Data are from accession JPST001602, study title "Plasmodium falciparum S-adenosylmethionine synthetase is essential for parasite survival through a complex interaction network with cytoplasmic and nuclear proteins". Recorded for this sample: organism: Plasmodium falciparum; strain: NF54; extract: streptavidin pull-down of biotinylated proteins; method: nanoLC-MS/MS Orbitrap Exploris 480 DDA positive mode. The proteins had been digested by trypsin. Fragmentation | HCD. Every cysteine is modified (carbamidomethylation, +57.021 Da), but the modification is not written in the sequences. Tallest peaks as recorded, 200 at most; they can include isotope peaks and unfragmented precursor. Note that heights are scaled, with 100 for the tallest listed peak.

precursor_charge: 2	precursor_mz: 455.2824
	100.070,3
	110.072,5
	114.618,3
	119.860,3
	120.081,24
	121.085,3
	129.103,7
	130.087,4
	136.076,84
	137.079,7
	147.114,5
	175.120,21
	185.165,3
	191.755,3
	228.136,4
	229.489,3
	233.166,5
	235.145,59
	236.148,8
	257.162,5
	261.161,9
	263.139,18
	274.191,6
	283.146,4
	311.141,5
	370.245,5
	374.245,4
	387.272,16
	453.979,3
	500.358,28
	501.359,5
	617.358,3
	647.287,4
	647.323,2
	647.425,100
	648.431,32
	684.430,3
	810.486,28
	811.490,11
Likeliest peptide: VYFLLVR
Confidence in the match: secure
Elemental formula: C46H72N10O9; Calculated mass: 908.5484 Da; Share of listed intensity explained: 89%; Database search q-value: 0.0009
What each peak is: imm. F (120.081), imm. F M+1 (121.085), imm. Y (136.076), imm. Y M+1 (137.079), y1 (175.120), int FL-CO (233.166), a2 (235.145), a2 M+1 (236.148), y2-NH3 (257.162), int FL (261.161), b2 (263.139), y2 (274.191), int YF-CO (283.146), int YF (311.141), y3-NH3 (370.245), int FLL (374.245), y3 (387.272), y4 (500.358), y4 M+1 (501.359), y5 (647.425), y5 M+1 (648.431), y6 (810.486), y6 M+1 (811.490)